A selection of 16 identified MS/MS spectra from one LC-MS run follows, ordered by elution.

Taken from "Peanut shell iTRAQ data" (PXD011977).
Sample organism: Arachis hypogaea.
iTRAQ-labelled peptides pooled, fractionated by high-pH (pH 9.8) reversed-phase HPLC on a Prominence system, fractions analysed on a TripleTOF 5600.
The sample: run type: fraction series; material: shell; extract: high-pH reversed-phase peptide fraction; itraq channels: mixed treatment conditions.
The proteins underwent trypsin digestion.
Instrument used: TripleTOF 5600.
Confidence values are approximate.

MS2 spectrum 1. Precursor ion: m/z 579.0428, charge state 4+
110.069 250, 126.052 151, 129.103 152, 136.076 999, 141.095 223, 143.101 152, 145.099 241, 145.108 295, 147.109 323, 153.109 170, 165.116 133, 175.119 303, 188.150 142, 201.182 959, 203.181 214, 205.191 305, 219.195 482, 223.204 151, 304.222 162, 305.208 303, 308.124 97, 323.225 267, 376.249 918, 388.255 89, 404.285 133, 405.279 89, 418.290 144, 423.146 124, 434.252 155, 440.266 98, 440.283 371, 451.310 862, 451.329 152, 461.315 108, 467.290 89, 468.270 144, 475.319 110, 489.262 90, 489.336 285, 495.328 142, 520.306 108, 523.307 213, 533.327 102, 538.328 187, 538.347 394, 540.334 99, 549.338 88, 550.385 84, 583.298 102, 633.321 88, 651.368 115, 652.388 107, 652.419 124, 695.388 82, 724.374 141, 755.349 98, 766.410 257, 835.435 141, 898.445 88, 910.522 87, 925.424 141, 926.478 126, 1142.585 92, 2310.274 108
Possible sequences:
* [iTRAQ8plex]-AFQDC[Carbamidomethyl]INSYGSDISK[iTRAQ8plex] | high
Chemical formula: C86[13C]14H157N25[15N]2O33S
Precursor mass error: -6.4 ppm
Cleavages seen: 6 of 14
Precursor neutral mass: 2312.142 Da
Peaks accounted for: 451.310: y1 +K[iTRAQ8plex]; 538.347: y2 +S; 910.522: y6; 376.249: b1 +[iTRAQ8plex]-A; 651.368: b3 +FQ; 766.410: b4 +D; 1142.585: y8-H2O; 495.328: a2; 308.124: internal SYG; 423.146: internal YGSD; 136.076: immonium Y

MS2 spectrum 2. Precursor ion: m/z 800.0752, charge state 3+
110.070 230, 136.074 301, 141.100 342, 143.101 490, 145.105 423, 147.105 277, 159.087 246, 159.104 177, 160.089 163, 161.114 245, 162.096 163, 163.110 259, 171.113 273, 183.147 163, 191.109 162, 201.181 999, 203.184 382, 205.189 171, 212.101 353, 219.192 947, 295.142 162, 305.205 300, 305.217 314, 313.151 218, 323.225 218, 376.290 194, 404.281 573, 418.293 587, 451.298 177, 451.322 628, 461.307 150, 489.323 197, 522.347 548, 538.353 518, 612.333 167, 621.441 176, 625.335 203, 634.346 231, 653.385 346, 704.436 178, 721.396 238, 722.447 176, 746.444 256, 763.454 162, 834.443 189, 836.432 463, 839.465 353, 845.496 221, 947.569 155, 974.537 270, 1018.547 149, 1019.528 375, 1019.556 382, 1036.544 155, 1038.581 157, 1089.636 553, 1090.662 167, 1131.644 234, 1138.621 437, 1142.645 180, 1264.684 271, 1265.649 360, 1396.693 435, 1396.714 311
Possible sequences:
* [iTRAQ8plex]-RVESEGGFTEYWDSK[iTRAQ8plex] | very high
Chemical formula: C93[13C]14H160N26[15N]2O34
Precursor mass error: -1.0 ppm
Cleavages seen: 8 of 14
Precursor neutral mass: 2397.204 Da
Peaks accounted for: 451.322: y1 +K[iTRAQ8plex]; 538.353: y2 +S; 653.385: y3 +D; 839.465: y4 +W; 461.307: b1 +[iTRAQ8plex]-R; 1019.556: b7; 634.346: b9²⁺ +FT; 1396.693: b10 +E; 625.335: b9-H2O²⁺; 136.074: immonium Y; 305.217: intact tag

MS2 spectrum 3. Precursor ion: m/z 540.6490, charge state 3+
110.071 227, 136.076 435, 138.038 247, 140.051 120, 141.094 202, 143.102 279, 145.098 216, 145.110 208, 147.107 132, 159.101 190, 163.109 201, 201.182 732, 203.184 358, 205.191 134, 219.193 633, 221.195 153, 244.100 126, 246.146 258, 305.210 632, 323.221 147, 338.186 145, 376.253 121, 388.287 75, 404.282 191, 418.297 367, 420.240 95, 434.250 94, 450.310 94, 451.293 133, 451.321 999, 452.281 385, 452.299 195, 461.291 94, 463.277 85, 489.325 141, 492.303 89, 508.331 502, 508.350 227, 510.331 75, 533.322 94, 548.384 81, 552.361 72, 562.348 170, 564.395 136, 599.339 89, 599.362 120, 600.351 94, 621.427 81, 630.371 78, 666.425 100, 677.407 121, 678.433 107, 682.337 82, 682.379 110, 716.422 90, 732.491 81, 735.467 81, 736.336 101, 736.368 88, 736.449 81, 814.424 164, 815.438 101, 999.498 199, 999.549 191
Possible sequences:
* [iTRAQ8plex]-FFTNAGGLGK[iTRAQ8plex] | very high
Chemical formula: C61[13C]14H118N18[15N]2O19
Precursor mass error: -2.5 ppm
Cleavages seen: 7 of 9
Precursor neutral mass: 1618.925 Da
Peaks accounted for: 451.321: y1 +K[iTRAQ8plex]; 508.331: y2 +G; 621.427: y3 +L; 678.433: y4 +G; 735.467: y5 +G; 452.281: b1 +[iTRAQ8plex]-F; 599.339: b2 +F; 682.379: b3-H2O; 305.210: intact tag

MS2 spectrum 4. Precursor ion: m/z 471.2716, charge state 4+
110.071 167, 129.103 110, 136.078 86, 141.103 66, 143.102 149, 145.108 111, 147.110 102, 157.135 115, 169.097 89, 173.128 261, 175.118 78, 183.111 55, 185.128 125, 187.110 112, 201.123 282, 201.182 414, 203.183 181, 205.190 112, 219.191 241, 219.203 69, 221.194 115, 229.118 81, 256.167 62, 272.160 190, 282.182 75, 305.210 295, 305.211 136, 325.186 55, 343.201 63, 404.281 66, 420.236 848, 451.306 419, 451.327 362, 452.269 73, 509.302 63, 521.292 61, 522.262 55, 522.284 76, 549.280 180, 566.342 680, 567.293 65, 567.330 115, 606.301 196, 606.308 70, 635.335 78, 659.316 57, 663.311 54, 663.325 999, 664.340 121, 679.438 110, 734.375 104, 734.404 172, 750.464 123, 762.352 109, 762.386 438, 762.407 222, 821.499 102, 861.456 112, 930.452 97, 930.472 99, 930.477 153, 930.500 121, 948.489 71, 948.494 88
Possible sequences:
* [iTRAQ8plex]-DEGGVVSLAALDK[iTRAQ8plex] | very high
Chemical formula: C68[13C]14H140N20[15N]2O27
Precursor mass error: -5.1 ppm
Cleavages seen: 11 of 12
Precursor neutral mass: 1881.057 Da
Peaks accounted for: 566.342: y2 +DK[iTRAQ8plex]; 679.438: y3 +L; 750.464: y4 +A; 821.499: y5 +A; 420.236: b1 +[iTRAQ8plex]-D; 549.280: b2 +E; 606.301: b3 +G; 663.325: b4 +G; 762.386: b5 +V; 861.456: b6 +V; 948.494: b7 +S; 930.477: b7-H2O; 521.292: a2; 173.128: internal SL-CO; 183.111: internal SL-H2O; 185.128: internal LA; 201.123: internal SL; 229.118: internal LD; 272.160: internal SLA; 305.211: intact tag

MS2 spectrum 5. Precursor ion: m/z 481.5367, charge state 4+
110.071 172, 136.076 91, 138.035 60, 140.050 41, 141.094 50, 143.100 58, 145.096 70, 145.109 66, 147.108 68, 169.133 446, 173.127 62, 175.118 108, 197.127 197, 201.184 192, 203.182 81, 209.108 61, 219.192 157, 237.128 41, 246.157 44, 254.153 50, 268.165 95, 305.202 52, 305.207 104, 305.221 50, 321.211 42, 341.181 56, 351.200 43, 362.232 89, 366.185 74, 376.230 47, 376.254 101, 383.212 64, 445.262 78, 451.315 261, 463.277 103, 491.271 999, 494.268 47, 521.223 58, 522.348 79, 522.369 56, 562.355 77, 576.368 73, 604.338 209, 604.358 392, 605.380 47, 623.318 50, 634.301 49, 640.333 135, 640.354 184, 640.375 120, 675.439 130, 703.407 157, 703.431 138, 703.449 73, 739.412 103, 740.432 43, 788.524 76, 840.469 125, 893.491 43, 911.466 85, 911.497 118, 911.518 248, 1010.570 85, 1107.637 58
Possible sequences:
* [iTRAQ8plex]-ADLVIPVATVSAVHAR | very high
Chemical formula: C79[13C]7H147N24[15N]O24
Precursor mass error: -4.1 ppm
Cleavages seen: 13 of 15
Precursor neutral mass: 1922.118 Da
Peaks accounted for: 175.118: y1 +R; 246.157: y2 +A; 383.212: y3 +H; 640.354: y6 +SAV; 739.412: y7 +V; 840.469: y8 +T; 911.497: y9 +A; 1010.570: y10 +V; 1107.637: y11 +P; 376.254: b1 +[iTRAQ8plex]-A; 491.271: b2 +D; 604.358: b3 +L; 703.431: b4 +V; 366.185: y3-NH3; 623.318: y6-NH3; 893.491: y9-H2O; 463.277: a2; 576.368: a3; 169.133: internal PV-CO; 197.127: internal PV; 268.165: internal PVA; 110.071: immonium H

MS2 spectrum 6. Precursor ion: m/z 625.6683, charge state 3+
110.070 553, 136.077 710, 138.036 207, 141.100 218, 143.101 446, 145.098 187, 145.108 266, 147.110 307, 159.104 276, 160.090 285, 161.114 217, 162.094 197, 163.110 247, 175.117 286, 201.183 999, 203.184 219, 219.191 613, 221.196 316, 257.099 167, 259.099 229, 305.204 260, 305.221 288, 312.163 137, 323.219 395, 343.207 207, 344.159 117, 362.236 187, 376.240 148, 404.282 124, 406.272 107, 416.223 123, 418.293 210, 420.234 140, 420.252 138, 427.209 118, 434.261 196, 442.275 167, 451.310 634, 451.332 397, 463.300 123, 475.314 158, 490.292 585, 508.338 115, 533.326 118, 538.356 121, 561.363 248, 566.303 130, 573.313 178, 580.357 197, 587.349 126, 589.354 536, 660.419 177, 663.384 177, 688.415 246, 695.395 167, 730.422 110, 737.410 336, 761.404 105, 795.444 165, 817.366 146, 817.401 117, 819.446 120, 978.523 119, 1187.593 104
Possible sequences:
* [iTRAQ8plex]-GQVVVGDVDEMVPAR | very high
Chemical formula: C73[13C]7H135N22[15N]O26S
Precursor mass error: -2.3 ppm
Cleavages seen: 9 of 14
Precursor neutral mass: 1873.983 Da
Peaks accounted for: 175.117: y1 +R; 343.207: y3 +PA; 442.275: y4 +V; 573.313: y5 +M; 817.401: y7 +DE; 1187.593: y11; 362.236: b1 +[iTRAQ8plex]-G; 490.292: b2 +Q; 589.354: b3 +V; 561.363: a3

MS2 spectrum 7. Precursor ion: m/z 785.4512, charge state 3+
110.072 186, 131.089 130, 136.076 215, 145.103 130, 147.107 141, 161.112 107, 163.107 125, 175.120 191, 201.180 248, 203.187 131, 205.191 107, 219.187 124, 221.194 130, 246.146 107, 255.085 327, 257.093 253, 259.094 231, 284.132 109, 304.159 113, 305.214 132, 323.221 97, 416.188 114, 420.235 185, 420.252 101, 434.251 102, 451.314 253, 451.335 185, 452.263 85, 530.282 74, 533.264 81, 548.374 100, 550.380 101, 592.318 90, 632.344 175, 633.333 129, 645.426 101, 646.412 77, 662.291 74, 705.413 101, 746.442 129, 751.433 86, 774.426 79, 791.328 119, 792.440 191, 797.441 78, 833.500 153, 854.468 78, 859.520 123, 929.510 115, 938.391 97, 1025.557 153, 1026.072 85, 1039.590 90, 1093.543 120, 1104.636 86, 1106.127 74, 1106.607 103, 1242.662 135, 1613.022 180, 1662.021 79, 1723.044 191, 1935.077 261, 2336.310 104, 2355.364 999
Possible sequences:
* [iTRAQ8plex]-DVNLLPRPLTAIDVSSSPR | high
Chemical formula: C96[13C]7H176N29[15N]O32
Precursor mass error: +1.9 ppm
Cleavages seen: 7 of 18
Precursor neutral mass: 2353.332 Da
Peaks accounted for: 175.120: y1 +R; 533.264: y5; 632.344: y6 +V; 1242.662: y12; 1935.077: y18; 420.235: b1 +[iTRAQ8plex]-D; 746.442: b4 +VNL; 859.520: b5 +L; 305.214: intact tag

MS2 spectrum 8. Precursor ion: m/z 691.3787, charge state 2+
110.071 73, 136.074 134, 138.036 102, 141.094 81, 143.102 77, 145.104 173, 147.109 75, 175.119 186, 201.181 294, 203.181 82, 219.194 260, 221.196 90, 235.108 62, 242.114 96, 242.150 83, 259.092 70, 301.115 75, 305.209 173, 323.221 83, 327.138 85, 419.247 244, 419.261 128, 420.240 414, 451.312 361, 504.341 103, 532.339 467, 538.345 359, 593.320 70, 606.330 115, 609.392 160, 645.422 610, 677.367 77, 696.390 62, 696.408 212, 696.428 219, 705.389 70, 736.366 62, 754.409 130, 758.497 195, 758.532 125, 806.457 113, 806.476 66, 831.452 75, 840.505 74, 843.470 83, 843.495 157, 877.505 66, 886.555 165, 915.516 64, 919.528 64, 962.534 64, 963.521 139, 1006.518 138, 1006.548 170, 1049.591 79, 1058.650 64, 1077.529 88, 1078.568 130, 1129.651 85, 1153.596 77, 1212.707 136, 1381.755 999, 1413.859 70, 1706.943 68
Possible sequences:
* [iTRAQ8plex]-DWVLNQFR | high
Chemical formula: C57[13C]7H96N17[15N]O16
Precursor mass error: -2.1 ppm
Cleavages seen: 4 of 7
Precursor neutral mass: 1380.743 Da
Peaks accounted for: 175.119: y1 +R; 677.367: y5; 962.534: y7 +WV; 420.240: b1 +[iTRAQ8plex]-D; 606.330: b2 +W; 705.389: b3 +V; 1381.755: prec
Likely co-fragmented peptide: [iTRAQ8plex]-NLILQGDATFSASK[iTRAQ8plex] [z=3] - 532.339: b2; 609.392: y3; 645.422: b3; 843.495: y5; 1129.651: b8

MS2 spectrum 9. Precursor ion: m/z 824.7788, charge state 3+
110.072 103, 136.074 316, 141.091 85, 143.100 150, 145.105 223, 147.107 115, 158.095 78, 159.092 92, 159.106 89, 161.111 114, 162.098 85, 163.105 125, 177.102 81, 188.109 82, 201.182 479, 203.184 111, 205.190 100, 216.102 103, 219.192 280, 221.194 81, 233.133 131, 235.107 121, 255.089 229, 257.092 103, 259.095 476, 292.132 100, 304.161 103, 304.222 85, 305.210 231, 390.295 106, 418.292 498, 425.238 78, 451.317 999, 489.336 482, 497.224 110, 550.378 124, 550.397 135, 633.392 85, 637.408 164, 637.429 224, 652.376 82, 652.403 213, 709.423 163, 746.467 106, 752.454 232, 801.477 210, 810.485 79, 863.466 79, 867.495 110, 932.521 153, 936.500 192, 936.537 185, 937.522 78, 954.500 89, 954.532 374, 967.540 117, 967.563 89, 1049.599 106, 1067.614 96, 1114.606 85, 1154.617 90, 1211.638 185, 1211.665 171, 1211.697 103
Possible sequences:
* [iTRAQ8plex]-IAYGTGSISGFFSQDSVK[iTRAQ8plex] | very high
Chemical formula: C98[13C]14H174N26[15N]2O34
Precursor mass error: -0.5 ppm
Cleavages seen: 16 of 17
Precursor neutral mass: 2471.315 Da
Peaks accounted for: 451.317: y1 +K[iTRAQ8plex]; 550.378: y2 +V; 637.429: y3 +S; 752.454: y4 +D; 967.540: y6 +SQ; 1114.606: y7 +F; 418.292: b1 +[iTRAQ8plex]-I; 489.336: b2 +A; 652.403: b3 +Y; 709.423: b4 +G; 810.485: b5 +T; 867.495: b6 +G; 954.532: b7 +S; 1067.614: b8 +I; 1154.617: b9 +S; 1211.665: b10 +G; 863.466: y5-NH3; 936.500: b7-H2O; 1049.599: b8-H2O; 390.295: a1; 235.107: internal AY; 292.132: internal AYG; 136.074: immonium Y

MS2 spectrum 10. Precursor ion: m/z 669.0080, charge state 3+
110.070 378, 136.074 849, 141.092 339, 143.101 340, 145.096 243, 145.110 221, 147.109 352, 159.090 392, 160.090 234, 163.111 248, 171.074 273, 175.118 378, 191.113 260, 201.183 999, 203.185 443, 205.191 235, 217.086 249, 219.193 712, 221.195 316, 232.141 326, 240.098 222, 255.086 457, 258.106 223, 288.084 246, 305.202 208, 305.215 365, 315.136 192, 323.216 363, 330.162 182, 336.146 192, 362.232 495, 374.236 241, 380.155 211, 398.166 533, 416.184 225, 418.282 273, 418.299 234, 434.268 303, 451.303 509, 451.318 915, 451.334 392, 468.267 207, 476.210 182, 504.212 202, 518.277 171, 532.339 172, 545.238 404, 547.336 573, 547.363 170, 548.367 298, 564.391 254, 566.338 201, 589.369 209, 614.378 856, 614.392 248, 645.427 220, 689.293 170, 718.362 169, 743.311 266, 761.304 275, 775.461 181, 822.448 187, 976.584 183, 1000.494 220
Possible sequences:
* [Acetyl]-AGSGTFSEIIDGDVYK[iTRAQ8plex] | high
Chemical formula: C82[13C]7H137N20[15N]O31
Precursor mass error: +1.4 ppm
Cleavages seen: 6 of 15
Precursor neutral mass: 2004.002 Da
Peaks accounted for: 451.318: y1 +K[iTRAQ8plex]; 614.378: y2 +Y; 171.074: b2 +[Acetyl]-AG; 258.106: b3 +S; 315.136: b4 +G; 416.184: b5 +T; 240.098: b3-H2O; 398.166: b5-H2O; 545.238: b6-H2O; 761.304: b8-H2O; 288.084: internal DGD; 136.074: immonium Y

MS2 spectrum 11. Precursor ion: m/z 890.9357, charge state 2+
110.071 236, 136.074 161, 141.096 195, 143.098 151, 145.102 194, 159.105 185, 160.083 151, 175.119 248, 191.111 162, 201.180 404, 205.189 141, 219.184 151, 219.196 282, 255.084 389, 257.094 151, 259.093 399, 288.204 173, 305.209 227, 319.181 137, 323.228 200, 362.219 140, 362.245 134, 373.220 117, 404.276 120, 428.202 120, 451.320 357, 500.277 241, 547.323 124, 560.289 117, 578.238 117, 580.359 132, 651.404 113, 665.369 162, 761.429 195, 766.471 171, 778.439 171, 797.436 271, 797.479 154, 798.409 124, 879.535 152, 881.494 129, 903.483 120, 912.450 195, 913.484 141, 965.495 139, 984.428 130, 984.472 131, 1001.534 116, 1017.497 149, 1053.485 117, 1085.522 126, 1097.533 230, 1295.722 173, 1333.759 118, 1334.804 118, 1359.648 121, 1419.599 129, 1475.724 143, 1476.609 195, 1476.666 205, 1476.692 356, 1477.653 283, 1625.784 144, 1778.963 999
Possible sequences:
* [iTRAQ8plex]-GGMFGDDIFSQFR | high
Chemical formula: C73[13C]7H117N20[15N]O23S
Precursor mass error: +0.6 ppm
Cleavages seen: 4 of 12
Precursor neutral mass: 1779.857 Da
Peaks accounted for: 175.119: y1 +R; 797.436: y6; 912.450: y7 +D; 984.428: b7; 1097.533: b8 +I

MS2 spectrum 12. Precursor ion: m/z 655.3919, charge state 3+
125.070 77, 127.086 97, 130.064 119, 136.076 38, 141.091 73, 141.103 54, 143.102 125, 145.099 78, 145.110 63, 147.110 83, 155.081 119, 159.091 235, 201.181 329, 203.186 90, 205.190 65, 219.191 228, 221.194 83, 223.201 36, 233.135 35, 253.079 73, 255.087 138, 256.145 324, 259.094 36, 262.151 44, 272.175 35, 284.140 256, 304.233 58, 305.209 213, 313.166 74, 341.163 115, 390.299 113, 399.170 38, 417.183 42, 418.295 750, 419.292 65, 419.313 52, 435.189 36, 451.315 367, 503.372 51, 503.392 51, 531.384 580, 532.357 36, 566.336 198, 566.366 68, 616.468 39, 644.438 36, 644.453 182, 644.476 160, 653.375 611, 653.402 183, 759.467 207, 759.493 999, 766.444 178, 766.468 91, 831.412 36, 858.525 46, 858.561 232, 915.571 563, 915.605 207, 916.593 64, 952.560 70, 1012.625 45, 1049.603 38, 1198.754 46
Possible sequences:
* [iTRAQ8plex]-LLLDVGPWLSDK[iTRAQ8plex] | very high
Chemical formula: C78[13C]14H150N20[15N]2O24
Precursor mass error: -3.3 ppm
Cleavages seen: 11 of 11
Precursor neutral mass: 1963.154 Da
Peaks accounted for: 451.315: y1 +K[iTRAQ8plex]; 566.336: y2 +D; 653.375: y3 +S; 766.468: y4 +L; 1049.603: y6 +PW; 418.295: b1 +[iTRAQ8plex]-L; 531.384: b2 +L; 644.476: b3 +L; 759.493: b4 +D; 858.561: b5 +V; 915.571: b6 +G; 1012.625: b7 +P; 390.299: a1; 503.392: a2; 616.468: a3; 127.086: internal GP-CO; 155.081: internal GP; 256.145: internal PW-CO; 284.140: internal PW; 341.163: internal GPW; 159.091: immonium W; 305.209: intact tag

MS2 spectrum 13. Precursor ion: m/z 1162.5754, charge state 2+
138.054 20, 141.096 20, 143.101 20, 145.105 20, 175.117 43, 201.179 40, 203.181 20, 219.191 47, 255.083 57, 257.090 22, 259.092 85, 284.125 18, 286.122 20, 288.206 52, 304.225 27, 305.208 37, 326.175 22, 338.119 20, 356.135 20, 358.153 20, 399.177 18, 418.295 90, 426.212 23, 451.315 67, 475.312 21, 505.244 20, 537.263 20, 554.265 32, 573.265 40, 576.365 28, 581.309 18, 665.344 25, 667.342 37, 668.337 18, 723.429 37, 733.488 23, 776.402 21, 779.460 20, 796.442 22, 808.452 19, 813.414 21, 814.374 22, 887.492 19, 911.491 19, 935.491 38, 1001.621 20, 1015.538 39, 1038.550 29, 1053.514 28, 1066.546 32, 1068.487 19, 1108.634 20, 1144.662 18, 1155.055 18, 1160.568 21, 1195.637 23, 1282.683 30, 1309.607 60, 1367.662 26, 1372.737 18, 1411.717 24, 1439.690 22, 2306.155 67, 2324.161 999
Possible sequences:
* [iTRAQ8plex]-LTGFYENEMQGWFEIR | high
Chemical formula: C100[13C]7H154N25[15N]O30S
Precursor mass error: +4.8 ppm
Cleavages seen: 7 of 15
Precursor neutral mass: 2323.136 Da
Peaks accounted for: 175.117: y1 +R; 288.206: y2 +I; 935.491: y7; 1309.607: y10 +NEM; 418.295: b1 +[iTRAQ8plex]-L; 576.365: b3 +TG; 723.429: b4 +F; 1015.538: b6 +YE

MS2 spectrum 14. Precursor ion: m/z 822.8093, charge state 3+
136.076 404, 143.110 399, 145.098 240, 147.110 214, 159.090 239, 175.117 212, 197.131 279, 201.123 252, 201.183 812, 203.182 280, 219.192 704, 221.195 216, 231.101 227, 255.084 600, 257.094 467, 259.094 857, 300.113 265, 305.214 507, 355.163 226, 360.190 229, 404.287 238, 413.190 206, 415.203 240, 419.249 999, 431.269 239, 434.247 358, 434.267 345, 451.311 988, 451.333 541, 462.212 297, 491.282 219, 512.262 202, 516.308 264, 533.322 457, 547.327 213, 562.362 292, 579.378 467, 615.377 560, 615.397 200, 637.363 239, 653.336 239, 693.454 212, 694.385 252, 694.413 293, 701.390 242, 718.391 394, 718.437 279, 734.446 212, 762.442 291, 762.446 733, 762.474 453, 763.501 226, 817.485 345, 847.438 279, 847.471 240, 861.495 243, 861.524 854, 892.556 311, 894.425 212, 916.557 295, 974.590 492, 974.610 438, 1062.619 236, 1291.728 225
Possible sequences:
* [iTRAQ8plex]-NPVFVLSETLAVEALQK[iTRAQ8plex] | high
Chemical formula: C99[13C]14H188N26[15N]2O32
Precursor mass error: -11.9 ppm
Cleavages seen: 11 of 16
Precursor neutral mass: 2465.406 Da
Peaks accounted for: 451.311: y1 +K[iTRAQ8plex]; 579.378: y2 +Q; 763.501: y4 +AL; 892.556: y5 +E; 419.249: b1 +[iTRAQ8plex]-N; 516.308: b2 +P; 615.377: b3 +V; 762.446: b4 +F; 861.524: b5 +V; 974.590: b6 +L; 1291.728: b9 +SET; 694.413: y10-H2O²⁺; 734.446: a4; 305.214: intact tag

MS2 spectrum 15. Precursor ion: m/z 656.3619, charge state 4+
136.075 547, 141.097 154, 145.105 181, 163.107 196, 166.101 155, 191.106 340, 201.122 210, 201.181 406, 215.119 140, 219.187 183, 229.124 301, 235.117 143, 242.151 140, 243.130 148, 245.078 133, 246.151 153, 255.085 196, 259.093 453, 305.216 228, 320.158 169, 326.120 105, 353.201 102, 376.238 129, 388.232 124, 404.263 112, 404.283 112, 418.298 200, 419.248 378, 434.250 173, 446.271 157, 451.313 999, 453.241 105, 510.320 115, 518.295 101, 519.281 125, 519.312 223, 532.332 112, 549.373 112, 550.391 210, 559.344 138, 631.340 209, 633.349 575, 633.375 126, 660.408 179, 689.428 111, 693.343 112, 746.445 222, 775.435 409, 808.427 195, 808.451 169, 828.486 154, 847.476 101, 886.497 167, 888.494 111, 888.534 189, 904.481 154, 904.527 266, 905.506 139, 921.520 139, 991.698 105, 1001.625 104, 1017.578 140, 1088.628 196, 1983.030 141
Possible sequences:
* [iTRAQ8plex]-VDNITGIAYAMDLLDYVK[iTRAQ8plex] | very high
Chemical formula: C105[13C]14H192N26[15N]2O35S
Precursor mass error: -1.9 ppm
Cleavages seen: 10 of 17
Precursor neutral mass: 2621.418 Da
Peaks accounted for: 451.313: y1 +K[iTRAQ8plex]; 550.391: y2 +V; 828.486: y4 +DY; 888.494: y13²⁺; 404.283: b1 +[iTRAQ8plex]-V; 519.312: b2 +D; 633.349: b3 +N; 746.445: b4 +I; 847.476: b5 +T; 1017.578: b7 +GI; 1088.628: b8 +A; 886.497: b6-H2O; 242.151: internal GIA; 136.075: immonium Y; 305.216: intact tag

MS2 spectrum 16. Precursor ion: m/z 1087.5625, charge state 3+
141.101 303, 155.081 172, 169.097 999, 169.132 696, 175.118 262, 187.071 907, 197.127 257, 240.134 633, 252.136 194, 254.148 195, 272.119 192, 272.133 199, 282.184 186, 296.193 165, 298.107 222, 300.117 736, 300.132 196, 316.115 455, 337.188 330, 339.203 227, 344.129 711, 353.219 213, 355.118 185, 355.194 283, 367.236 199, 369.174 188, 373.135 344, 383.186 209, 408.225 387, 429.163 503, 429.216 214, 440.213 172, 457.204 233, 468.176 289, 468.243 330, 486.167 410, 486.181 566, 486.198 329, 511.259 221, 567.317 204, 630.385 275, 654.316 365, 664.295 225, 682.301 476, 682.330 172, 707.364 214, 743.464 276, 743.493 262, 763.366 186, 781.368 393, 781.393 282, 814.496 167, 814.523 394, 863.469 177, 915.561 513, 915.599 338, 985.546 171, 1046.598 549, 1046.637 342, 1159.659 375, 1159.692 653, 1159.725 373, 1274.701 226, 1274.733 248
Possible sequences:
* [Acetyl]-AGEEGPVVAAEPAAPAIGEPMDIMTALQLTLR | high
Chemical formula: C142H234N36O47S2
Precursor mass error: +5.8 ppm
Cleavages seen: 13 of 31
Precursor neutral mass: 3259.666 Da
Peaks accounted for: 175.118: y1 +R; 630.385: y5; 743.464: y6 +L; 814.523: y7 +A; 915.561: y8 +T; 1046.598: y9 +M; 1159.692: y10 +I; 1274.701: y11 +D; 300.117: b3 +[Acetyl]-AGE; 429.163: b4 +E; 486.181: b5 +G; 682.301: b7 +PV; 781.368: b8 +V; 468.176: b5-H2O; 664.295: b7-H2O; 763.366: b8-H2O; 272.119: a3; 240.134: internal PAA; 254.148: internal GPV; 296.193: internal PVV; 316.115: internal GEE; 337.188: internal PAAP; 339.203: internal PAIG; 353.219: internal GPVV; 369.174: internal AAEP; 373.135: internal GEEG; 408.225: internal PAAPA; 468.243: internal PAIGE